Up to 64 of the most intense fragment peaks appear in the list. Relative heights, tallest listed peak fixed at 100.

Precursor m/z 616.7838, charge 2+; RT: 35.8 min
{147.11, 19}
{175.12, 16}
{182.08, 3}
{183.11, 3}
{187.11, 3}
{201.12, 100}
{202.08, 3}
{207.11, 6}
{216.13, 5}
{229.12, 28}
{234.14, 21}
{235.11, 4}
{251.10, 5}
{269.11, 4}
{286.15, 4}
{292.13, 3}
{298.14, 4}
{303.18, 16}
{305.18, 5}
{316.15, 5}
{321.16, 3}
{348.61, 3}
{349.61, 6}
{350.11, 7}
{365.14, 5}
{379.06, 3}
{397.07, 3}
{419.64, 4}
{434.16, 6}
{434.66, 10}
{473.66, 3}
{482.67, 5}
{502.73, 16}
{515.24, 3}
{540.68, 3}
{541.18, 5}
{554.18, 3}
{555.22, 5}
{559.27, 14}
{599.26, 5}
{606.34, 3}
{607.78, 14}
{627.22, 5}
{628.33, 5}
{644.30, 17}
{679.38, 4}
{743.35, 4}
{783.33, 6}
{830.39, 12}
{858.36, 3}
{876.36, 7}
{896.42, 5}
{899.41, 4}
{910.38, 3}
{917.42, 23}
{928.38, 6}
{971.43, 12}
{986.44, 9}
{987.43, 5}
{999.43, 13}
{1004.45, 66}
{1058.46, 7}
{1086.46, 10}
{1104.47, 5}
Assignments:
147.11: y1 +K
234.14: y2 +S
305.18: y3 +A
606.34: y6 +LST
743.35: y7 +D[Cation:Na]
830.39: y8 +S
917.42: y9 +S
1004.45: y10 +S
502.73: y10^2
559.27: y11^2 +L
229.12: b2 +DL
316.15: b3 +S
627.22: b6 +SSD[Cation:Na]
928.38: b9 +LST
999.43: b10 +A
1086.46: b11 +S
216.13: y2-H2O
899.41: y9-H2O
986.44: y10-H2O
987.43: y10-NH3
298.14: b3-H2O
910.38: b9-H2O
201.12: a2
971.43: a10
1058.46: a11
607.78: parent-H2O^2
251.10: internal D[Cation:Na]L
Proposed peptides:
#1 DLSSSDLSTASK + a sodium ion in place of a proton (+21.982 Da) (site open) - 0.90
Taxon: Mus musculus

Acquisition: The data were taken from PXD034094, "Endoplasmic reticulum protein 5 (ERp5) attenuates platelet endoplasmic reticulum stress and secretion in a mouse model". The sample was obtained from Mus musculus. Recorded for this sample: genotype: wild type; material: platelet releasate; treatment: thrombin 0.5 U/ml; time: 5 min; sex: male. Protease used: trypsin. Note that the data were acquired on Q Exactive HF with HCD fragmentation.